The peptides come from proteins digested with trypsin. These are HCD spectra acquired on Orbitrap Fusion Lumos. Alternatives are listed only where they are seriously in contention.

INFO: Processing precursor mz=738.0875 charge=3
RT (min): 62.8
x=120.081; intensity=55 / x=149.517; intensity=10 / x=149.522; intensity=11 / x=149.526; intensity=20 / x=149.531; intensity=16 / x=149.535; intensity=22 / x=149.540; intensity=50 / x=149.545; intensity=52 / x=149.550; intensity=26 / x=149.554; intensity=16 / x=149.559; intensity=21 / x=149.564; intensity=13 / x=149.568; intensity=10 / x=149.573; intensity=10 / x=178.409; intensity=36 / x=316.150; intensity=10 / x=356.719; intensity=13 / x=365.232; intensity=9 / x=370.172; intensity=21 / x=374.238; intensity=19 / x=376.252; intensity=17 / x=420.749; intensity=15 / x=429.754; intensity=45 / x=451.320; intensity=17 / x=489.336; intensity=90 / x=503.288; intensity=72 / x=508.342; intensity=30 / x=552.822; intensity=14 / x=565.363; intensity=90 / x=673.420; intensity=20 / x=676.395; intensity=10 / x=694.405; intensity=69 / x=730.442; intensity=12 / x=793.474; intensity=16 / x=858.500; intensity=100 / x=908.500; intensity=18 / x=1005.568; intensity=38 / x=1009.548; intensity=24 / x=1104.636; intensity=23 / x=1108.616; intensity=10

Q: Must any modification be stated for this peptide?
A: The answer is yes: a TMTpro tag on the N-terminus and a TMTpro tag on K16.

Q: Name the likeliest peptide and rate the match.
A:
- [+304.2071]-ALPSGQFVVTDVEGGK[+304.2071]	near certain, 99%

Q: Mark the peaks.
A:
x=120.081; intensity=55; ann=immonium F / x=149.517; intensity=10; ann=n/a / x=149.522; intensity=11; ann=n/a / x=149.526; intensity=20; ann=n/a / x=149.531; intensity=16; ann=n/a / x=149.535; intensity=22; ann=n/a / x=149.540; intensity=50; ann=n/a / x=149.545; intensity=52; ann=n/a / x=149.550; intensity=26; ann=n/a / x=149.554; intensity=16; ann=n/a / x=149.559; intensity=21; ann=n/a / x=149.564; intensity=13; ann=n/a / x=149.568; intensity=10; ann=n/a / x=149.573; intensity=10; ann=n/a / x=178.409; intensity=36; ann=n/a / x=316.150; intensity=10; ann=int VTD / x=356.719; intensity=13; ann=n/a / x=365.232; intensity=9; ann=n/a / x=370.172; intensity=21; ann=int PSGQ / x=374.238; intensity=19; ann=n/a / x=376.252; intensity=17; ann=b1 / x=420.749; intensity=15; ann=n/a / x=429.754; intensity=45; ann=n/a / x=451.320; intensity=17; ann=y1 / x=489.336; intensity=90; ann=b2 / x=503.288; intensity=72; ann=n/a / x=508.342; intensity=30; ann=y2 / x=552.822; intensity=14; ann=n/a / x=565.363; intensity=90; ann=y3 / x=673.420; intensity=20; ann=b4 / x=676.395; intensity=10; ann=y4-H2O / x=694.405; intensity=69; ann=y4 / x=730.442; intensity=12; ann=b5 / x=793.474; intensity=16; ann=y5 / x=858.500; intensity=100; ann=b6 / x=908.500; intensity=18; ann=y6 / x=1005.568; intensity=38; ann=b7 / x=1009.548; intensity=24; ann=y7 / x=1104.636; intensity=23; ann=b8 / x=1108.616; intensity=10; ann=y8

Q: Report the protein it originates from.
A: E3 ubiquitin-protein ligase TRIM32 (TRIM32, Q13049), residues 477 to 492.

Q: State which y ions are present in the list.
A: y1, y2, y3, y4, y5, y6, y7 and y8.